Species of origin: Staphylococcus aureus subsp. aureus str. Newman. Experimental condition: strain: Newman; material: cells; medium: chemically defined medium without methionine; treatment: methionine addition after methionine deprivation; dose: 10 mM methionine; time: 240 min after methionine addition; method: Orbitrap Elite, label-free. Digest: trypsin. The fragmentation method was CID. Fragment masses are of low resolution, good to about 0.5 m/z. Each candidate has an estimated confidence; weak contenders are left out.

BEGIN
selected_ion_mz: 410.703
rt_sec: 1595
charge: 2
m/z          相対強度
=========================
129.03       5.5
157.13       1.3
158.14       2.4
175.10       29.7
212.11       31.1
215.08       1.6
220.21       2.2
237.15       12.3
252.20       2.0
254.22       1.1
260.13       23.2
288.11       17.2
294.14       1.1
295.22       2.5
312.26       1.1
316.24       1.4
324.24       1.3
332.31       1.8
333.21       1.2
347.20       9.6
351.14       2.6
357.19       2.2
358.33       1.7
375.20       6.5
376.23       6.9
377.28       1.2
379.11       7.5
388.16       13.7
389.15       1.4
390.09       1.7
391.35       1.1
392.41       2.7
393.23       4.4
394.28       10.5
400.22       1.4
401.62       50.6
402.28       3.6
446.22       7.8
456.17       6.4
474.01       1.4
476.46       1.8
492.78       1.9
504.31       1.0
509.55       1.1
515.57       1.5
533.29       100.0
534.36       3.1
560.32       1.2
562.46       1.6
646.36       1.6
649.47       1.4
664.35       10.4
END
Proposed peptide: (+57.02)-VMSVGDR (highly likely)
Modified residues: carbamidomethylation on the N-terminus
Matched intensity: 67%
Neutral mass: 819.391 Da
Stretches of unproven order: V4-D6
Peak labels:
y5: 533.29
parent-H2O^2: 401.62
y1: 175.10
a2: 260.13
b2: 288.11
y6: 664.35
y3 or a3: 347.20
y4: 446.22
b3: 375.20
b4-H2O: 456.17
a1: 129.03
y5+i: 534.36
y1-NH3: 158.14
b3-H2O: 357.19